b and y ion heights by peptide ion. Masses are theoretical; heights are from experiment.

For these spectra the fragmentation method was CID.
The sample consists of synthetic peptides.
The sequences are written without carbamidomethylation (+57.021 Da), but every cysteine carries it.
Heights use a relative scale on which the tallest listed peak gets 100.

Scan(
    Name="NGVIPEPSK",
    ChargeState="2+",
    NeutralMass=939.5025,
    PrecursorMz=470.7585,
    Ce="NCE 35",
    productMz=np.array([147.113,172.072,234.145,271.140,331.198,335.692,384.224,385.226,413.737,460.240,481.277,557.293,610.320,670.377,707.372,769.445,794.404,826.467]),
    abundance=np.array([1,4,1,68,3,2,32,6,2,1,1,75,2,100,1,6,1,1]),
    assignment=["y1","b2","y2","b3","y3","y6^2+","b4","y7^2+","y8^2+","y4","b5","y5","b6","y6","b7","y7","b8","y8"]
)

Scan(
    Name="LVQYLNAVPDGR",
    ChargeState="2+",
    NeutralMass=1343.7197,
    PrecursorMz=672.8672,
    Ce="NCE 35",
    productMz=np.array([213.160,232.140,341.218,347.167,364.688,421.230,444.220,504.282,543.289,566.791,614.326,616.325,617.366,728.369,731.409,802.446,841.453,901.514,998.567,1004.516,1113.594,1132.575,1170.615,1231.643]),
    abundance=np.array([1,7,3,2,1,1,100,3,17,7,6,3,9,16,3,11,4,58,1,7,1,1,1,1]),
    assignment=["b2","y2","b3","y3","y7^2+","y8^2+","y4","b4","y5","y10^2+","y6","y11^2+","b5","y7","b6","b7","y8","b8","b9","y9","b10","y10","b11","y11"]
)

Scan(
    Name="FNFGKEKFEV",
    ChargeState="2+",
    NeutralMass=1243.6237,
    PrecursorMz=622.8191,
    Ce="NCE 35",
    productMz=np.array([247.129,262.119,326.171,362.177,390.219,394.197,409.187,418.729,426.224,466.208,492.263,499.758,522.292,549.285,564.280,594.303,651.335,723.346,779.430,836.451,851.441,983.520,998.509,1097.563,1127.552]),
    abundance=np.array([4,70,1,1,2,8,17,2,2,6,60,16,16,38,100,10,22,16,12,65,32,63,25,2,3]),
    assignment=["y2","b2","y5^2+","b6^2+","y6^2+","y3","b3","y7^2+","b7^2+","b4","y8^2+","b8^2+","y4","y9^2+","b9^2+","b5","y5","b6","y6","y7","b7","y8","b8","y9","b9"]
)

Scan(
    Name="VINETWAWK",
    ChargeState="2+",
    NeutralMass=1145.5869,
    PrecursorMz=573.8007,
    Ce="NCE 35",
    productMz=np.array([213.160,295.658,327.203,333.192,346.182,404.229,456.245,467.725,524.267,557.293,590.309,691.356,743.372,814.409,820.399,934.442,1000.489,1047.526]),
    abundance=np.array([17,1,4,7,1,7,5,9,4,5,7,13,3,4,10,100,6,3]),
    assignment=["b2","y4^2+","b3","y2","y5^2+","y3","b4","y7^2+","y8^2+","b5","y4","y5","b6","b7","y6","y7","b8","y8"]
)

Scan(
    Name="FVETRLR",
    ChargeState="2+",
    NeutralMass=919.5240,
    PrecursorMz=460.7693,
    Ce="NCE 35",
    productMz=np.array([175.119,247.144,273.180,288.203,317.171,337.701,373.713,376.187,387.235,444.304,477.234,545.352,633.336,674.394,746.420,773.463]),
    abundance=np.array([27,21,100,15,1,15,1,4,18,4,1,13,18,32,29,3]),
    assignment=["y1","b2","y4^2+","y2","b5^2+","y5^2+","b6^2+","b3","y6^2+","y3","b4","y4","b5","y5","b6","y6"]
)

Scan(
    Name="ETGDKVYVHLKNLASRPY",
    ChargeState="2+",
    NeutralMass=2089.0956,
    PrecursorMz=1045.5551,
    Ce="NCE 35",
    productMz=np.array([403.146,435.235,515.254,522.267,531.241,531.309,593.304,599.838,630.309,635.843,649.372,706.388,730.904,749.407,793.373,820.431,828.441,844.486,892.441,901.999,906.492,930.510,948.526,955.018,981.034,1029.500,1061.610,1142.584,1198.669,1270.679,1297.738,1384.722,1460.801,1497.806,1559.869,1568.843,1655.875,1687.964,1811.976]),
    abundance=np.array([1,2,1,10,3,3,11,2,7,1,2,13,9,6,8,42,1,100,18,6,31,9,25,20,16,10,26,14,87,9,32,1,63,4,11,6,2,1,1]),
    assignment=["b4","y3","b9^2+","y4","b5","y9^2+","y5","y10^2+","b6","b11^2+","y11^2+","y6","y12^2+","b13^2+","b7","y7","b15^2+","y14^2+","b8","y15^2+","b16^2+","y16^2+","y8","b17^2+","y17^2+","b9","y9","b10","y10","b11","y11","b12","y12","b13","y13","b14","b15","y14","b16"]
)